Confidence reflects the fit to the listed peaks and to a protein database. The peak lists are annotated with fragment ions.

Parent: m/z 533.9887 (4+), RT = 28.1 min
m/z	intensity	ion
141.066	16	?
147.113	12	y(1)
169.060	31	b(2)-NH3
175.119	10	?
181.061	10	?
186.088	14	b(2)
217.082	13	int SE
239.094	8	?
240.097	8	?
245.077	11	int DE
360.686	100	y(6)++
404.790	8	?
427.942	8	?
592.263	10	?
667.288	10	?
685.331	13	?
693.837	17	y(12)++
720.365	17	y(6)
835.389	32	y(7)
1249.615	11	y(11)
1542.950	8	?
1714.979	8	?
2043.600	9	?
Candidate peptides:
- ANDETSEHSDVIDSRENSK	0.90
Mods: none
Molecular formula: C83H133N27O39
Theoretical neutral mass: 2131.9254 Da
Error: +0.1 ppm
Taxon: Equus caballus
Order not shown by the fragments: A1-N2, D3-E7, S9-I12, S14-S18

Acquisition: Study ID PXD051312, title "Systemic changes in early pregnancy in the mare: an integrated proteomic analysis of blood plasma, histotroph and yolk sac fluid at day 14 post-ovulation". Source species: Equus caballus. The digestion used trypsin. Fragmented using HCD.